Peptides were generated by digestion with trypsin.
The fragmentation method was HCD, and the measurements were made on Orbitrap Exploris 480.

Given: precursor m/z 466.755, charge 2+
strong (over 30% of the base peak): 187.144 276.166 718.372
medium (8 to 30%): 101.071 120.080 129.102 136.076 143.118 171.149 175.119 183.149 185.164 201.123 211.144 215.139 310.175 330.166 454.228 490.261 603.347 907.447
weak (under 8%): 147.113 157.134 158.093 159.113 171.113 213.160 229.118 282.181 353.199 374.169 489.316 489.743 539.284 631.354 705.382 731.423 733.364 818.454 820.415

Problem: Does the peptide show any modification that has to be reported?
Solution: No modification to report.

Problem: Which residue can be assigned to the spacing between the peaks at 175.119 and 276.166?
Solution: The two peaks differ by 101.047; this matches threonine (T), residue mass 101.048.

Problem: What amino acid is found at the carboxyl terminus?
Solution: It is arginine (R).

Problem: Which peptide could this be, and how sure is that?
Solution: TLDIVDTR
Confidence in the match: 99%

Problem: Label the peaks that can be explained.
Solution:
158.093,y1-NH3
175.119,y1
185.164,int. IV-CO
187.144,a2
201.123,int. LD-CO
213.160,int. IV
215.139,b2
229.118,int. LD
276.166,y2
330.166,b3
374.169,y3-NH3
490.261,y4
603.347,y5
718.372,y6

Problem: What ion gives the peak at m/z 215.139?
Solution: The peak at m/z 215.139 is the ion b2, which here means the first 2 residues (TL), charge 1+.